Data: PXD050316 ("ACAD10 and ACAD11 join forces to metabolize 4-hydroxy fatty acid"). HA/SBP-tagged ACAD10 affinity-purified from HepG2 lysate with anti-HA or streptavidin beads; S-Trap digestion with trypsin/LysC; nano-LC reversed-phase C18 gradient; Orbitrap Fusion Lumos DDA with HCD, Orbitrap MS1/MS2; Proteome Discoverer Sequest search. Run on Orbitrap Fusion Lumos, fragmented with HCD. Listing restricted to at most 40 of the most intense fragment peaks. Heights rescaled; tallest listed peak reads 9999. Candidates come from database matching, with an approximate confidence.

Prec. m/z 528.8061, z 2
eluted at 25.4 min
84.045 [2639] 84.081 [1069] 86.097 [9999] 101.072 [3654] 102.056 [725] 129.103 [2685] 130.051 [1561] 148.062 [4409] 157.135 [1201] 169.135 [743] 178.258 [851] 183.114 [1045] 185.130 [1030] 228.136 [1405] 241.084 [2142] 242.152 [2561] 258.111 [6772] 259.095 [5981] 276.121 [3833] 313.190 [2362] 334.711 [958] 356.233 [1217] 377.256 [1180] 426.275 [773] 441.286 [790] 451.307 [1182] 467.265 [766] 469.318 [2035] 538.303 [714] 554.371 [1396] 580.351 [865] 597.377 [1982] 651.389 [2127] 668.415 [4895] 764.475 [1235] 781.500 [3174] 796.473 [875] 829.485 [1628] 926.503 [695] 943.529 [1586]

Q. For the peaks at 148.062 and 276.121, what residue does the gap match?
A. gap=128.059; residue=glutamine (Q); residue mass=128.059

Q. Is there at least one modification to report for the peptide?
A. None.

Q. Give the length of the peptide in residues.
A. The peptide is 9 residues long.

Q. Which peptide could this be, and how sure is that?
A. {"LNKLQALQE": "99%"}

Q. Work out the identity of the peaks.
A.
y1 +E	148.062
y2 +Q	276.121
y7	829.485
y8 +N	943.529
b2 +LN	228.136
b3 +K	356.233
b4 +L	469.318
b5 +Q	597.377
b6 +A	668.415
b6²⁺	334.711
b7 +L	781.500
y1-H2O	130.051
y2-H2O	258.111
y2-NH3	259.095
y8-NH3	926.503
b4-H2O	451.307
b5-NH3	580.351
b6-NH3	651.389
b7-NH3	764.475
internal-AL-CO	157.135
internal-AL	185.130
internal-LQ	242.152
internal-LQA	313.190
internal-LQAL	426.275
internal-KLQA	441.286
Imm-E-H2O	84.045
Imm-K-NH3	84.081
Imm-L/I	86.097
Imm-Q	101.072
Imm-E	102.056

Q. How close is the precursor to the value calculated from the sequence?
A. Calculated m/z 528.8060 implies an error of +0.1 ppm.

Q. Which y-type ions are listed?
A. y1, y2, y7 and y8.

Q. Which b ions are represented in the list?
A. b2, b3, b4, b5, b6 and b7.